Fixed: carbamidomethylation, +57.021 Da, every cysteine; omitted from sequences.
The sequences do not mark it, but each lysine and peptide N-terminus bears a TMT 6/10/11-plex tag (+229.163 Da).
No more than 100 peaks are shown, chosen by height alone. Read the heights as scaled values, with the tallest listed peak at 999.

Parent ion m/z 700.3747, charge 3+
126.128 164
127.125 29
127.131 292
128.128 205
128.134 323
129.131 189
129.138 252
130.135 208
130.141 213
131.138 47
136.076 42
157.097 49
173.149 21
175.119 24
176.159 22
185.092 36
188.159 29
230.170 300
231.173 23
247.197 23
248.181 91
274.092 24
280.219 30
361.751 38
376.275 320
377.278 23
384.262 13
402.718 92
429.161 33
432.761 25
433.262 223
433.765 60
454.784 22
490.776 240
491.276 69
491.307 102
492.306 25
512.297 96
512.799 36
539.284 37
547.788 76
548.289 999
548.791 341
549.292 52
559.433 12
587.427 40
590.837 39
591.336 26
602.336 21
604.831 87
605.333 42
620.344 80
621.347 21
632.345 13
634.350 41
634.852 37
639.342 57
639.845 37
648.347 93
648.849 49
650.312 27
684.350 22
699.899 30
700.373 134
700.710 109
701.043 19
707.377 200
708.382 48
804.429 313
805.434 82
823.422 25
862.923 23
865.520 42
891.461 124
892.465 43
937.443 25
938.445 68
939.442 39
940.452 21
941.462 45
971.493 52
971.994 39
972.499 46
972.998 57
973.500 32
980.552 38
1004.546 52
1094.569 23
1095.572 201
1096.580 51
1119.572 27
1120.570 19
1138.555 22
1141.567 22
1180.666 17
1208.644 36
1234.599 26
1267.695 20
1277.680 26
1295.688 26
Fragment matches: tag reporter = 126.128, tag reporter = 127.125, tag reporter = 127.131, tag reporter = 128.128, tag reporter = 128.134, tag reporter = 129.131, tag reporter = 129.138, tag reporter = 130.135, tag reporter = 130.141, tag reporter = 131.138, immonium Y = 136.076, int SP-CO = 157.097, int SP = 185.092, tag ion = 230.170, tag ion M+1 = 231.173, y1 = 376.275, y1 M+1 = 377.278, y5++ = 402.718, int PSED = 429.161, b3++ = 433.262, b3++ M+1 = 433.765, b4++ = 490.776, b4++ M+1 = 491.276, y2 = 491.307, y2 M+1 = 492.306, b5-H2O++ = 539.284, b5++ = 548.289, b5++ M+1 = 548.791, b5++ M+2 = 549.292, a1 = 559.433, b1 = 587.427, y3-H2O = 602.336, b6++ = 604.831, b6++ M+1 = 605.333, y3 = 620.344, y3 M+1 = 621.347, b7-H2O++ = 639.342, b7-H2O++ M+1 = 639.845, b7++ = 648.347, b7++ M+1 = 648.849, precursor+++ = 700.373, precursor+++ M+1 = 700.710, precursor+++ M+2 = 701.043, y4 = 707.377, y4 M+1 = 708.382, y5 = 804.429, y5 M+1 = 805.434, b3 = 865.520, y6 = 891.461, y6 M+1 = 892.465, b4 = 980.552, y7 = 1004.546, b5 = 1095.572, b5 M+1 = 1096.580, y8 = 1119.572, y8 M+1 = 1120.570, y9 = 1234.599, a7 = 1267.695, b7-H2O = 1277.680, b7 = 1295.688
ID: KYDDDISPSEDK - 99%
Chemical formula: C83[13C]12H150N17[15N]3O32
Monoisotopic mass: 2098.1039 Da
Precursor error: -0.8 ppm
Matched intensity: 84%
Source protein: Kinesin light chain 1 (KLC1, Q07866)
Position in protein: 156-167
Precursor neutral mass: 2098.102 Da
Order taken from the database: Y2-D3

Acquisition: Species of origin: Homo sapiens. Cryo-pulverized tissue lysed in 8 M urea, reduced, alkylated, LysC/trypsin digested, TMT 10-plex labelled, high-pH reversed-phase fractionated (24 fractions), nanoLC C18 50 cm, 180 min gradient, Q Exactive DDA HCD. Sample details: material: lung tissue; clinical group: never-smoker lung adenocarcinoma without EGFR or ALK alteration; extract: tryptic peptides, high-pH reversed-phase fraction, global proteome; fraction: 2. Digestion enzyme: trypsin. The instrument was Q Exactive, and the fragmentation method was HCD.